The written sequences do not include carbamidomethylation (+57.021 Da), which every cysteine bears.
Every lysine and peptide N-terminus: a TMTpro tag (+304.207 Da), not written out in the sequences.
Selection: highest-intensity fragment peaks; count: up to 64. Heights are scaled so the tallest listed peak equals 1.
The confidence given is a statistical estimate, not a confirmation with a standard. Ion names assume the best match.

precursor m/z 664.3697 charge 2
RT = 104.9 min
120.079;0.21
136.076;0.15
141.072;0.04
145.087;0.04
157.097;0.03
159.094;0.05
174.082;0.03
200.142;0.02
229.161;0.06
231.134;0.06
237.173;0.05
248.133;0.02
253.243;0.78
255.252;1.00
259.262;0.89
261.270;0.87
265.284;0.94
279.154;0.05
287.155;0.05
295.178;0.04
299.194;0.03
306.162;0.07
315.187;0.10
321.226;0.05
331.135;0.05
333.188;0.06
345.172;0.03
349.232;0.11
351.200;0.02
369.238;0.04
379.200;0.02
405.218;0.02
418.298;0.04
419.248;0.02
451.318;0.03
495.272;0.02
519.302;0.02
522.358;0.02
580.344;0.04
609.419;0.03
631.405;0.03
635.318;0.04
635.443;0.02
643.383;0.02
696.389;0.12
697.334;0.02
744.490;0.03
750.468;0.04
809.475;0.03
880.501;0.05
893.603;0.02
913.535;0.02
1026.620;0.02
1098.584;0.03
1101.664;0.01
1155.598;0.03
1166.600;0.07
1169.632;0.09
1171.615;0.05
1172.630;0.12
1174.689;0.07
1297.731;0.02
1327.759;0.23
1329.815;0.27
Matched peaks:
136.076 imm. Y
306.162 y2
631.405 b3
697.334 y5
744.490 b4
Peptide candidates:
1. NIVLYDMR	85%
Theoretical neutral mass: 1326.7290 Da
Precursor mass error: -3.2 ppm
Order not fixed by the main ion series: N1-V3, Y5-D6, M7-R8

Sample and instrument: Sample from Cricetulus griseus. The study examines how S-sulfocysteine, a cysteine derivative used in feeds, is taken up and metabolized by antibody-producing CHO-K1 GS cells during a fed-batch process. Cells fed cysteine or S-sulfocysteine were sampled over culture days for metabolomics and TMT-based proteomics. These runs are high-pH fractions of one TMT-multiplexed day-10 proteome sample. Sample conditions: run type: fraction series; strain: CHO-K1 GS; material: cells; extract: tryptic peptides, high pH reversed-phase fraction; fraction: fraction 3. The digestion used trypsin. MS instrument: timsTOF Pro.